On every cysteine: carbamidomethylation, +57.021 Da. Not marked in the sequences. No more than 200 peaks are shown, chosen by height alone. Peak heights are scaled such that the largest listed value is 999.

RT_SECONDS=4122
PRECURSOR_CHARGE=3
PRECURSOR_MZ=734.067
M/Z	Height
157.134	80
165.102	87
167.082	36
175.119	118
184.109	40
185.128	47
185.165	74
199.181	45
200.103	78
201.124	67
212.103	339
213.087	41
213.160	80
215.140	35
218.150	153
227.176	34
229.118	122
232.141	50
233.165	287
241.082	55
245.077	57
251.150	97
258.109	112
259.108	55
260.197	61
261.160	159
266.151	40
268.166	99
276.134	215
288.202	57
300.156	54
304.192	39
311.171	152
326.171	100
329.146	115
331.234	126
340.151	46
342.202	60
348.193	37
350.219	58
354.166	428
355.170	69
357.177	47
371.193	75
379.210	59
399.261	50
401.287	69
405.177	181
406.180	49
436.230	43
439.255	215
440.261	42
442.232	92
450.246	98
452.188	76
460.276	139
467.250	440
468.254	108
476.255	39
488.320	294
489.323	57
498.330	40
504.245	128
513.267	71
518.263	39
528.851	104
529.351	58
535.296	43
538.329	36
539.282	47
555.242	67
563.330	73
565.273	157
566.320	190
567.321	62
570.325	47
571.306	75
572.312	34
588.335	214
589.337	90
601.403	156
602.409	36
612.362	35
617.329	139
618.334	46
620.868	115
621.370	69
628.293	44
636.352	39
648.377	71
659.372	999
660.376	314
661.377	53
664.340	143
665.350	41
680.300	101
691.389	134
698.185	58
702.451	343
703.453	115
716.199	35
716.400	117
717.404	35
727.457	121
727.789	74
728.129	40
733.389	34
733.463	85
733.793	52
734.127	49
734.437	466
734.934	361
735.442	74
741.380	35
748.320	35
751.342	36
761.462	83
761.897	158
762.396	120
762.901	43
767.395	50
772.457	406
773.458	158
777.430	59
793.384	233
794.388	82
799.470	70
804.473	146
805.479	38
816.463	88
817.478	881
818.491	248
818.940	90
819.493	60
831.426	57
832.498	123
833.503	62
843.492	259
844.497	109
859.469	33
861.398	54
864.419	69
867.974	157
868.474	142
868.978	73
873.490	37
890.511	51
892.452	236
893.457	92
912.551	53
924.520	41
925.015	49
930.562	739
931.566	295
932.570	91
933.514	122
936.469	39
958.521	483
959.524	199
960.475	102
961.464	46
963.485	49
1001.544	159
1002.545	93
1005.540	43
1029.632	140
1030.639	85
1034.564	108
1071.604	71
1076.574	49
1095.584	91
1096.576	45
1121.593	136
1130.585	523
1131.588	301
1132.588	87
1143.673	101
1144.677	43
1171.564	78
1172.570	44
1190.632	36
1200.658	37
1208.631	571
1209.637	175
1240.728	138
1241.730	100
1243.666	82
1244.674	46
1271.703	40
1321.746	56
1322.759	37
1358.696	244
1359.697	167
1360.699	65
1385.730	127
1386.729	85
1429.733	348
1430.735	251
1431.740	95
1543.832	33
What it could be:
  FQEVLVDEPNVLDTISILR: confident
Bonds covered: 17 of 18
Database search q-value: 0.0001
Protein match: Chaperone protein ClpB 2 (clpB2, P74361)
Location: 335-353
Observed mass: 2199.179 Da
Order not fixed by the main ion series: F1-Q2
Assigned peaks: 175.119 (y1), 259.108 (b2-NH3), 276.134 (b2), 288.202 (y2), 311.171 (int(PNV)), 342.202 (int(EVL)), 357.177 (int(QEV)), 401.287 (y3), 405.177 (b3), 406.180 (b3 13C), 442.232 (int(NVLD)), 488.320 (y4), 489.323 (y4 13C), 504.245 (b4), 539.282 (int(PNVLD)), 563.330 (y10-H2O²⁺), 589.337 (a5), 601.403 (y5), 602.409 (y5 13C), 617.329 (b5), 618.334 (b5 13C), 620.868 (y11²⁺), 621.370 (y11²⁺ 13C), 702.451 (y6), 703.453 (y6 13C), 716.400 (b6), 717.404 (b6 13C), 799.470 (y7-H2O), 817.478 (y7), 831.426 (b7), 912.551 (y8-H2O), 930.562 (y8), 931.566 (y8 13C), 932.570 (y8 13C2), 960.475 (b8), 1029.632 (y9), 1030.639 (y9 13C), 1143.673 (y10), 1144.677 (y10 13C), 1171.564 (b10), 1172.570 (b10 13C), 1240.728 (y11), 1241.730 (y11 13C)
Likely interfering peptide: FLSSTELQIAFGR (2+), giving 232.141 (y2), 261.160 (b2), 348.193 (b3), 379.210 (y3), 450.246 (y4), 691.389 (y6), 804.473 (y7), 933.514 (y8), 1034.564 (y9), 1121.593 (y10), 1208.631 (y11)

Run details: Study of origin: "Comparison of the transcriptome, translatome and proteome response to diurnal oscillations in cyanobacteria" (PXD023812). Species sampled: Synechocystis sp. PCC 6803 substr. GT-I. Sample details: strain: PCC 6803 substrain GT-I; material: cells; medium: BG-11; setting: turbidostat photobioreactor, artificial day-night light regime, 7% CO2. Digestion enzyme: trypsin. Fragmentation: HCD; instrument: Q Exactive HF.